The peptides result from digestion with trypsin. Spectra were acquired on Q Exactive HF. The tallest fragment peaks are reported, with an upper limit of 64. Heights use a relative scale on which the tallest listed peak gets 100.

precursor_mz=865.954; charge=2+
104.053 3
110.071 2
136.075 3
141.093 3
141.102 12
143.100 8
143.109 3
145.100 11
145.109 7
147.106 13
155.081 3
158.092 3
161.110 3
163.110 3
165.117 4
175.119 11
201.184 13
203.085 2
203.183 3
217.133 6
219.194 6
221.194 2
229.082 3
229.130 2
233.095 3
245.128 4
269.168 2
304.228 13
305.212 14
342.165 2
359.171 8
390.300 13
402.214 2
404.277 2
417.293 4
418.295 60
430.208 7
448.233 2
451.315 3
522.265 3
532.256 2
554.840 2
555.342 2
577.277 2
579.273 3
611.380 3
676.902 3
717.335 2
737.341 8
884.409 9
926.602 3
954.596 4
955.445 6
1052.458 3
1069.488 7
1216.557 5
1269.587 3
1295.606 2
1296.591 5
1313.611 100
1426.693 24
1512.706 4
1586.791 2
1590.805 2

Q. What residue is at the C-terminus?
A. Arginine, symbol R.

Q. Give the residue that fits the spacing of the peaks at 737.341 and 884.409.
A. The spacing comes out at 147.068. That corresponds to phenylalanine (F), residue mass 147.068.

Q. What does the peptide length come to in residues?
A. The peptide has 13 residues.

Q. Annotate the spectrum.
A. y12 1313.611, b1 418.295, tag ion 305.212, a1 390.300, y1 175.119, y8 884.409, y7 737.341, internal PFN 359.171, y10 1069.488, internal PFNA 430.208, y9 955.445, internal PF-CO 217.133, y12-NH3 1296.591, y11 1216.557, internal PF 245.128, y1-NH3 158.092, internal TM 233.095, y5 579.273, Imm-M 104.053, y10-NH3 1052.458, y12-H2O 1295.606, y2-NH3 229.130, internal MA 203.085, internal PFNAF 577.277, y4 448.233

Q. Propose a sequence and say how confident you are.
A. [iTRAQ8plex]-LPFNAFGTMAMAR, secure, 99%

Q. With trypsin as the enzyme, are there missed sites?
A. There are none.

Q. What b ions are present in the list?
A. b1.

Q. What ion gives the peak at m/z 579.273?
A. Identity of m/z 579.273: y5 - the last 5 residues (MAMAR), charge 1+.

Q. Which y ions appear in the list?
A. y1, y4, y5, y7, y8, y9, y10, y11 and y12.